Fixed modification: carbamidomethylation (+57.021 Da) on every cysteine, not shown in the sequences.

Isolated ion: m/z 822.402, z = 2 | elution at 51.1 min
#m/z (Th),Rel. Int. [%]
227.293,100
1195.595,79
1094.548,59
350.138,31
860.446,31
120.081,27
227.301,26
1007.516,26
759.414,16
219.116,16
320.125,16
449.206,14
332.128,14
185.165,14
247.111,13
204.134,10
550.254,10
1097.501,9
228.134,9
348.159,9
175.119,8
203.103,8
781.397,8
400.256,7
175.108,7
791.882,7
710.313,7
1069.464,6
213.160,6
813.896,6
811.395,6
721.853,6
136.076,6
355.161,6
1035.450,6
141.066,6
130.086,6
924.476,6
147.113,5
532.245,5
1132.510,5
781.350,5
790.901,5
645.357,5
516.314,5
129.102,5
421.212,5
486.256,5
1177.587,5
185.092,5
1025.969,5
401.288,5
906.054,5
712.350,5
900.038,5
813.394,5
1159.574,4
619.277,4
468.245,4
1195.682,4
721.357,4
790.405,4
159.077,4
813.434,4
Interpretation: TTM[+15.9949]VTSFTNEDLLR
Confidence: confident, 99%
Competing matches: n/a
PTMs: oxidation on M3 | Monoisotopic mass: 1642.7872 Da | Bond coverage: 10 of 13 | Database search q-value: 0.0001 | Source protein: Chondroitin sulfate proteoglycan 4 (CSPG4, Q6UVK1) | Residues: 954-967 | Species: Homo sapiens | Observed mass: 1642.789 Da | Residues the ladder does not order: T8-N9
Fragment assignments: 175.119 -> y1, 401.288 -> y3, 516.314 -> y4, 645.357 -> y5, 860.446 -> y7, 1007.516 -> y8, 1094.548 -> y9, 1195.595 -> y10, 721.357 -> y12^2, 203.103 -> b2, 350.138 -> b3, 449.206 -> b4, 550.254 -> b5, 1177.587 -> y10-H2O, 712.350 -> y12-H2O^2, 185.092 -> b2-H2O, 332.128 -> b3-H2O, 486.256 -> b5-CH4SO, 532.245 -> b5-H2O, 619.277 -> b6-H2O, 175.108 -> a2, 421.212 -> a4, 790.405 -> parent-CH4SO^2, 813.394 -> parent-H2O^2, 813.896 -> parent-NH3^2, 219.116 -> internal M[+15.9949]V-CO, 247.111 -> internal M[+15.9949]V, 348.159 -> internal TM[+15.9949]V, 120.081 -> imm F, 721.853 -> y12^2 13C, 790.901 -> parent-CH4SO^2 13C

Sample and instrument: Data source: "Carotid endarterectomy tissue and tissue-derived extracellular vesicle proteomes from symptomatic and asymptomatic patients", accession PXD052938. The sample analysed here came from Homo sapiens. The peptides come from proteins digested with trypsin. Instrument used: Orbitrap Exploris 480. Fragmentation used: HCD.